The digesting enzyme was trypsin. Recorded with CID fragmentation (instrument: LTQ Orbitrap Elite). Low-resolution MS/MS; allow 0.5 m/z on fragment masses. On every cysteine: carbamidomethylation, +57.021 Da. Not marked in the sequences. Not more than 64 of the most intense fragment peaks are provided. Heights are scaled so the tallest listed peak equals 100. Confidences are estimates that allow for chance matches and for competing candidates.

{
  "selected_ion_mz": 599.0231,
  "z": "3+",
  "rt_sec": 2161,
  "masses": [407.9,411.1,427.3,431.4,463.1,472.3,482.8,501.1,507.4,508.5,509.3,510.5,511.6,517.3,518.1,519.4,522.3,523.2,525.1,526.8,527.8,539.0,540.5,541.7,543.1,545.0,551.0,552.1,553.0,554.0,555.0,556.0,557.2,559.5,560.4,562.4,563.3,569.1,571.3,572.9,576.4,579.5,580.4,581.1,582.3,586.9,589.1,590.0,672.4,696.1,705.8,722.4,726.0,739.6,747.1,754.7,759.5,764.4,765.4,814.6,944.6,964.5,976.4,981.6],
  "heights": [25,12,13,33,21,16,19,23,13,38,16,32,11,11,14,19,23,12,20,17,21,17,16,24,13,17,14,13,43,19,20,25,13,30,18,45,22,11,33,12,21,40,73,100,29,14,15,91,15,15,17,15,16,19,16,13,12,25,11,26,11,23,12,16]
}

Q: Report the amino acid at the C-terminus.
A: R = arginine.

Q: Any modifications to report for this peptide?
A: No, there is none to report.

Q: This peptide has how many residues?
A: A total of 17 residues.

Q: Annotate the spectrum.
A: 431.4 = y4; 559.5 = y5; 672.4 = y6; 814.6 = y8; 407.9 = y8^2+; 579.5 = y11^2+; 739.6 = b7; 981.6 = b9; 526.8 = b10^2+; 562.4 = b11^2+; 747.1 = b14^2+

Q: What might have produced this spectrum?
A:
  IRASLPTIEAALKQGAR [0.99]

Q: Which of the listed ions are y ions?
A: y4, y5, y6, y8 and y11.